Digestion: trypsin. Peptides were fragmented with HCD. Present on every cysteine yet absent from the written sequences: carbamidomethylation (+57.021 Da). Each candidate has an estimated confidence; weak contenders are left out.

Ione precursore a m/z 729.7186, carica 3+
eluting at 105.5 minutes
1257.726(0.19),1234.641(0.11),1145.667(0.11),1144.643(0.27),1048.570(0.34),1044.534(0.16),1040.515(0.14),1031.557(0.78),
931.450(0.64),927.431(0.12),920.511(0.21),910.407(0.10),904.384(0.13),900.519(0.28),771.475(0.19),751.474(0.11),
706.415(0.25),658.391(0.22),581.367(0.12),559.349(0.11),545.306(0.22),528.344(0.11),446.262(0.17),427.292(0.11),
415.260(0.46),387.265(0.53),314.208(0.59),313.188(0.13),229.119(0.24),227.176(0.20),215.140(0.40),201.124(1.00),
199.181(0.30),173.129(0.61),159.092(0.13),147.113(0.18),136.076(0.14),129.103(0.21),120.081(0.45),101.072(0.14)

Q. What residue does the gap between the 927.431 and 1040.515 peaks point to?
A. The gap amounts to 113.084; the matching residue is leucine or isoleucine (L/I) at residue mass 113.084.

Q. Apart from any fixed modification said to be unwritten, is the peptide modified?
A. No, none.

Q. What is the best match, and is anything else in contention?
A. IDLWNNGNLVQDVFLGEIK
Est. probability: 0.99
Close rivals: none close

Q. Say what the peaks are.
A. [(101.072, "Imm-Q"), (120.081, "Imm-F"), (129.103, "y(1)-H2O"), (147.113, "y(1)"), (159.092, "Imm-W"), (201.124, "a(2)"), (229.119, "b(2)"), (314.208, "a(3)"), (446.262, "y(4)"), (559.349, "y(5)"), (706.415, "y(6)"), (910.407, "b(8)-NH3"), (920.511, "y(8)"), (927.431, "b(8)"), (1040.515, "b(9)"), (1048.570, "y(9)")]

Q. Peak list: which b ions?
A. b2, b8 and b9.

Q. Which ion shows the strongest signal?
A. The peak at m/z 201.124 belongs to a(2), i.e. the first 2 residues (ID), charge 1+, minus CO.

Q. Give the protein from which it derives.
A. Ras GTPase-activating protein 2 (RASA2, Q15283), residues 255 to 273.

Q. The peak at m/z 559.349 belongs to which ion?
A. It is y(5) at m/z 559.349: the last 5 residues (LGEIK), charge 1+.